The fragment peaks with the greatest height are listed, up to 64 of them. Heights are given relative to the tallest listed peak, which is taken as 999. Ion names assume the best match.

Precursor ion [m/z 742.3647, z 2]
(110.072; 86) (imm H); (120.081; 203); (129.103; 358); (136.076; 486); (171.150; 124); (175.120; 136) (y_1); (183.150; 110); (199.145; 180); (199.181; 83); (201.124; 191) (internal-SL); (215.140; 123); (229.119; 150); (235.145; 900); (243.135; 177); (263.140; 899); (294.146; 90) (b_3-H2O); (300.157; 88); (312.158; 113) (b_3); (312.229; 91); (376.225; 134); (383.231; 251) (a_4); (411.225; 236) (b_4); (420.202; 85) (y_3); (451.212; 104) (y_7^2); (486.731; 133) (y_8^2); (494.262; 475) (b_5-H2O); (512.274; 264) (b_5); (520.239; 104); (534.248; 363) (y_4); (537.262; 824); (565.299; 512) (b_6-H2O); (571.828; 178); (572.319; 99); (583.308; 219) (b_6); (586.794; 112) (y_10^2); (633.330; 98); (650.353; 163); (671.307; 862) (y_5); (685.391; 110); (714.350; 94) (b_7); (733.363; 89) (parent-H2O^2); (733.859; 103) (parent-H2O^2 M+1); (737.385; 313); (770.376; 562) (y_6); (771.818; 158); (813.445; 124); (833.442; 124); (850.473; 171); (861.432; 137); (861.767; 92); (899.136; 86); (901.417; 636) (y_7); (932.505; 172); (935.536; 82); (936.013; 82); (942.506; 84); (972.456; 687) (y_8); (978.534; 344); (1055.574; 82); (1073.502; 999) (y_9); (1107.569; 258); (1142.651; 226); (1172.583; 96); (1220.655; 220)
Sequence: (-17.03)-QSLVTAMVHNMNR
Match probability: 99%
Chemical formula: C61H102N20O19S2
Calculated mass: 1482.7072 Da
Matched intensity: 46%
Cleavages seen: 9 of 12
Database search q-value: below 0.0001
Protein: Lipoprotein, putative (DVU_3352, Q725S2)
Residues: 86-98
Neutral mass: 1482.715 Da
Probably co-isolated: YVIEGALSIKDQF (2+), giving b_2 263.140, b_3 376.225, b_6 633.330, y_5 650.353, y_6 737.385, b_8 833.442, y_7 850.473, y_9 978.534, y_10 1107.569, y_11 1220.655

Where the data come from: Species in the dataset: Nitratidesulfovibrio vulgaris str. Hildenborough and Methanococcus maripaludis S2. Experimental condition: material: whole cells; medium: CCMA medium, anaerobic, 37 °C; time: stationary phase. The enzyme used for digestion was trypsin. Measured on Orbitrap Exploris 480 (HCD).